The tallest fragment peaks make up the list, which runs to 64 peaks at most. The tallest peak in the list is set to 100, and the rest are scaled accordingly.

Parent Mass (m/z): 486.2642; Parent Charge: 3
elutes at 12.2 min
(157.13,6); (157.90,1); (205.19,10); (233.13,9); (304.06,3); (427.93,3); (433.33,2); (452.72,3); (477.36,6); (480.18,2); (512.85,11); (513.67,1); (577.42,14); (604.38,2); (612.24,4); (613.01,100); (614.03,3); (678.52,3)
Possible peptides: {"TMAEAVQNHVK[TMT6plex]": "confident"}
PTMs: a TMT 6/10/11-plex tag on K11
Formula: C59[13C]4H106N17[15N]O19S
Intensity explained: 92%
Cleavages seen: 7 of 10
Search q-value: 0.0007
From protein: Thioredoxin reductase 2, mitochondrial (Txnrd2, Q9JLT4)
Observed mass: 1455.771 Da
Peak labels: y3 612.24 | y5++ 427.93 | y6++ 477.36 | y7++ 512.85 | y8++ 577.42 | y9++ 613.01 | y10++ 678.52 | y10+++ 452.72 | b2 233.13 | b3 304.06 | b4 433.33 | a2 205.19

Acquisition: The study's record names Homo sapiens and Mus musculus. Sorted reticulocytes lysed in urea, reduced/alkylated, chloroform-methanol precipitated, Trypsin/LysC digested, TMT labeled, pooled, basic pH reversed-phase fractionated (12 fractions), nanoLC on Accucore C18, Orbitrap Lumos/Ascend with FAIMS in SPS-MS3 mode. Recorded for this sample: material: sorted blood reticulocytes; method: TMT multiplexed, SPS-MS3 with FAIMS; fraction: BPRP fraction 08. Digestion of the proteins employed trypsin. Precursor fragmentation: CID. Fragments were measured at unit resolution, so match them within 0.5 m/z.